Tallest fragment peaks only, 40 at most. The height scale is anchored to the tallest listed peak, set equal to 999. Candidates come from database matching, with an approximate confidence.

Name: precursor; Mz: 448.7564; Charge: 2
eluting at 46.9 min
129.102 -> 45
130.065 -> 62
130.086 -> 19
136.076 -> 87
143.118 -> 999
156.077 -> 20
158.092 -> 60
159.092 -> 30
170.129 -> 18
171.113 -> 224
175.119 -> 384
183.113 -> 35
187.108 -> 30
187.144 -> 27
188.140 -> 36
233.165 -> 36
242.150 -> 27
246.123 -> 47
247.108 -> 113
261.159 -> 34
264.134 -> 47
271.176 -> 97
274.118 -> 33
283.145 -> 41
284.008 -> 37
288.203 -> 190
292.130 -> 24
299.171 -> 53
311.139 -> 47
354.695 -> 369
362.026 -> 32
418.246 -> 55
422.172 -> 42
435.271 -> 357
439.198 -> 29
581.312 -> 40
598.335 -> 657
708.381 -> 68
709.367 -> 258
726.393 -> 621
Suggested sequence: GLQYFLR, 99%
Modifications: none
Theoretical neutral mass: 895.4916 Da
Precursor mass error: +7.4 ppm
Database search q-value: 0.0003
Protein match: Gamma-crystallin D (CRYGD, P07320)
Taxon: Homo sapiens
Specificity: one end was not made by the enzyme
Residues whose order the peaks leave open: G1-L2
Peak annotations: y1+ at 175.12, y2+ at 288.20, y3+ at 435.27, y4+ at 598.34, y5+ at 726.39, b2+ at 171.11, b3+ at 299.17, y1-NH3+ at 158.09, y3-NH3+ at 418.25, y4-NH3+ at 581.31, y5-NH3+ at 709.37, a2+ at 143.12, a3+ at 271.18, internal FL-CO at 233.17, internal LQ at 242.15, internal FL at 261.16, internal QY-CO at 264.13, internal YF-CO at 283.15, internal QY at 292.13, internal YF at 311.14, internal QYF at 439.20, immonium Y at 136.08

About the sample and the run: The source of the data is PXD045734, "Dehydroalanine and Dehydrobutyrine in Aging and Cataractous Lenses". Organism: Homo sapiens. The sample: material: lens fiber cells; extract: urea-insoluble fraction; lens region: inner nucleus. The digesting enzyme was trypsin. MS2 spectra: HCD, acquired on Q Exactive.